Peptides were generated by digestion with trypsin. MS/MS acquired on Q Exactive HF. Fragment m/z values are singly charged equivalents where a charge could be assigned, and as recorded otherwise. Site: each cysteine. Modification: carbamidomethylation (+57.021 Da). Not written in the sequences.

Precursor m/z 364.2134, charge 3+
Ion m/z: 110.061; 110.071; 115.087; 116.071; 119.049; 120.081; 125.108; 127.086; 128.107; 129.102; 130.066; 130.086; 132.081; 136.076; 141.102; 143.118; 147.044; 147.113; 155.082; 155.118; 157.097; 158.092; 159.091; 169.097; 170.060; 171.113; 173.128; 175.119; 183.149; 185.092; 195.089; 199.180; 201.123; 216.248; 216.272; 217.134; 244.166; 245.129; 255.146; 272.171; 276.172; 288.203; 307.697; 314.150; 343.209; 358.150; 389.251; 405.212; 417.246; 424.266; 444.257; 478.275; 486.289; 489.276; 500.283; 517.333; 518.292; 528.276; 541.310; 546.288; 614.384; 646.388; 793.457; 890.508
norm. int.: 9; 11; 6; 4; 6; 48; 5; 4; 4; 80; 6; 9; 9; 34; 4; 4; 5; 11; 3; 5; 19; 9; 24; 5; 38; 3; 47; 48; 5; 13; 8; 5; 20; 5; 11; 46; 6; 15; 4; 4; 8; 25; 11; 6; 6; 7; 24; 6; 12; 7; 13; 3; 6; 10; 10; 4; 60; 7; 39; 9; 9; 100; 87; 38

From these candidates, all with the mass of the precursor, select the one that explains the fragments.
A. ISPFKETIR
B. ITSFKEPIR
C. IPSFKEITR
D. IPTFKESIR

Result: A, ISPFKETIR.

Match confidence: 99%
Fragment annotation: immonium F (120.081); internal SP-CO (157.097); y1-NH3 (158.092); a2 (173.128); y1 (175.119); internal SP (185.092); b2 (201.123); internal PF-CO (217.134); internal PF (245.129); internal FK (276.172); y2 (288.203); y3 (389.251); internal FKE (405.212); y8^2 (489.276); y4-H2O (500.283); y4 (518.292); y5 (646.388); y6 (793.457); y7 (890.508)